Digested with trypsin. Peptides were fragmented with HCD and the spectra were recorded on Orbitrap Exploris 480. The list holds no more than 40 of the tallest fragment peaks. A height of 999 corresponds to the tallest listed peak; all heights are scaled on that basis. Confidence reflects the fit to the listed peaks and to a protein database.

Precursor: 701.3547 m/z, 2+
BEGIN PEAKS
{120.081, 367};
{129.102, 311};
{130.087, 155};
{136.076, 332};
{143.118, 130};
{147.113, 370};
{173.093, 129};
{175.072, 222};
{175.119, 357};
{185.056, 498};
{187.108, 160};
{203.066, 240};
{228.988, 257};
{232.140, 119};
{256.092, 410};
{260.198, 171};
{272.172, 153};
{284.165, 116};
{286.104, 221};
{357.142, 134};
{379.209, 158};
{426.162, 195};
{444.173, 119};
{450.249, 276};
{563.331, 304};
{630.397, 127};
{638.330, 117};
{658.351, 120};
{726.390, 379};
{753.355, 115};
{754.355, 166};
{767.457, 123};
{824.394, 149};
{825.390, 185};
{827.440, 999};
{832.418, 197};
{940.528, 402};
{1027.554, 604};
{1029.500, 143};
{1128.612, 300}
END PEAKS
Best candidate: DSATSITYIAFGR
How sure: 0.99
Modifications: none
Molecular formula: C62H96N16O21
Matched intensity: 63%
Cleavages seen: 11 of 12
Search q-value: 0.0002
Observed mass: 1400.695 Da
Order taken from the database: D1-S2
Explained peaks:
BEGIN PEAKS
{120.081, 367} Imm-F;
{129.102, 311} ?;
{130.087, 155} ?;
{136.076, 332} Imm-Y;
{143.118, 130} ?;
{147.113, 370} ?;
{173.093, 129} int(AT);
{175.072, 222} a2;
{175.119, 357} y1;
{185.056, 498} b2-H2O;
{187.108, 160} ?;
{203.066, 240} b2;
{228.988, 257} ?;
{232.140, 119} y2;
{256.092, 410} b3-H2O;
{260.198, 171} ?;
{272.172, 153} ?;
{284.165, 116} ?;
{286.104, 221} ?;
{357.142, 134} b4-H2O;
{379.209, 158} y3;
{426.162, 195} ?;
{444.173, 119} b5-H2O;
{450.249, 276} y4;
{563.331, 304} y5;
{630.397, 127} ?;
{638.330, 117} ?;
{658.351, 120} ?;
{726.390, 379} y6;
{753.355, 115} ?;
{754.355, 166} ?;
{767.457, 123} ?;
{824.394, 149} ?;
{825.390, 185} ?;
{827.440, 999} y7;
{832.418, 197} ?;
{940.528, 402} y8;
{1027.554, 604} y9;
{1029.500, 143} ?;
{1128.612, 300} y10
END PEAKS